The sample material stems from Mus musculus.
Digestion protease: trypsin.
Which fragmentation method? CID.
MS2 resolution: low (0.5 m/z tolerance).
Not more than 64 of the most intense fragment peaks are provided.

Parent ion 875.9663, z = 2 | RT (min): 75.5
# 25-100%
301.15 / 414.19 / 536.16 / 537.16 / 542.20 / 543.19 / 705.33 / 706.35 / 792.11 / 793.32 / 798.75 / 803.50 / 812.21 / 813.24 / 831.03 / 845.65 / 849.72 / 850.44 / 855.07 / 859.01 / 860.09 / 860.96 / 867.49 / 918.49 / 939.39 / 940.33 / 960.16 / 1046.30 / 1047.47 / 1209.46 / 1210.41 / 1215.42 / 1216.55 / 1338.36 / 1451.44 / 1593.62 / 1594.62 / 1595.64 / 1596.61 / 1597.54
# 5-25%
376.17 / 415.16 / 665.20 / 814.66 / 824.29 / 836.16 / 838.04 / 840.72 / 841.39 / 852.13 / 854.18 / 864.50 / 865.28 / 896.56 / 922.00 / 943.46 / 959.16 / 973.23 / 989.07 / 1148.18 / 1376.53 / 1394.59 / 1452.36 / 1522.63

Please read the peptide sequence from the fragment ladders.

At charge 2+, a precursor m/z of 875.9663 gives a neutral mass of 1749.918 Da.

y series, C-terminal residue first, counted from water plus a proton (19.018):
y1 376.17: +357.15 = K(+229.16)
y2 536.16: +159.99 = C(+57.02)
y3 665.20: +129.04 = E
y4 812.21: +147.01 = F
y6 1046.30: +234.09 = possibly A + Y, or F + S, or H + P, or M(+15.99) + S
y7 1209.46: +163.16 = Y
Intact peptide (MH+) less the final y ion: 541.47 = possibly R + R, after taking off the terminal +229.16

b ladder (N-terminus first), start = proton (1.007):
b1 301.15: +300.14 = A with the terminal +229.16
b2 414.19: +113.04 = L/I
b3 542.20: +128.01 = Q
b4 705.33: +163.13 = Y
b6 939.39: +234.06 = possibly A + Y, or F + S, or H + P, or M(+15.99) + S
b8 1215.42: +276.03 = possibly E + F, or E + M(+15.99), or L/I + Y
Gap from the last b ion to MH+ - H2O: 517.49 = possibly C(+57.02) + K(+229.16)

The steps fix [TMT6plex]-ALQY{234.06}FEC[Carbamidomethyl]K[TMT6plex], where a mass stands for residues that they leave open. L stands for leucine or isoleucine, which have the same mass.

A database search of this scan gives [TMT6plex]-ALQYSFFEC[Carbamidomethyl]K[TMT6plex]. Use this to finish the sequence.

SF weighs 234.100, for the gap of 234.06.
Whole peptide: calculated 1749.917 Da, measured 1749.918.

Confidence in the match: 99%
Fragment annotation: 301.15 -> b1+; 376.17 -> y1+; 414.19 -> b2+; 536.16 -> y2+; 542.20 -> b3+; 665.20 -> y3+; 705.33 -> b4+; 812.21 -> y4+; 813.24 -> y4+ M+1; 939.39 -> b6+; 1046.30 -> y6+; 1209.46 -> y7+; 1215.42 -> b8+